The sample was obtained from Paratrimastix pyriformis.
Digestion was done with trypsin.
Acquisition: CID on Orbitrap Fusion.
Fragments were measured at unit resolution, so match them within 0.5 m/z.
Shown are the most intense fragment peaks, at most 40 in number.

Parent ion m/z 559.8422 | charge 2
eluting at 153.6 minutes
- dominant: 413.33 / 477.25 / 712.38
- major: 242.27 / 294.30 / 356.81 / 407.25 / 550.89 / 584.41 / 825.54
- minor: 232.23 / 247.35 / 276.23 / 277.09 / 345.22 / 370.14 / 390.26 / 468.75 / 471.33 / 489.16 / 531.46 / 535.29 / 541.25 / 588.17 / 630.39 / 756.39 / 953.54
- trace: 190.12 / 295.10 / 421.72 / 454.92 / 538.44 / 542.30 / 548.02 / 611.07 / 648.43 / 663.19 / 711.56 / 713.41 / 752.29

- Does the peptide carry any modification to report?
  Yes, the peptide has a TMT 6/10/11-plex tag on the N-terminus.

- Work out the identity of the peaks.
  294.30: y2 +QF
407.25: y3 +L
535.29: y4 +Q
648.43: y5 +L
471.33: b3 +(tmt)-LGA
584.41: b4 +L
712.38: b5 +Q
825.54: b6 +L
953.54: b7 +Q
276.23: y2-H2O
390.26: y3-NH3
630.39: y5-H2O
550.89: prec-H2O^2
713.41: b5 13C

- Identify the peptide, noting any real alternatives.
  (tmt)-LGALQLQF (near certain)

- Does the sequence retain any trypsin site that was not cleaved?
  None present.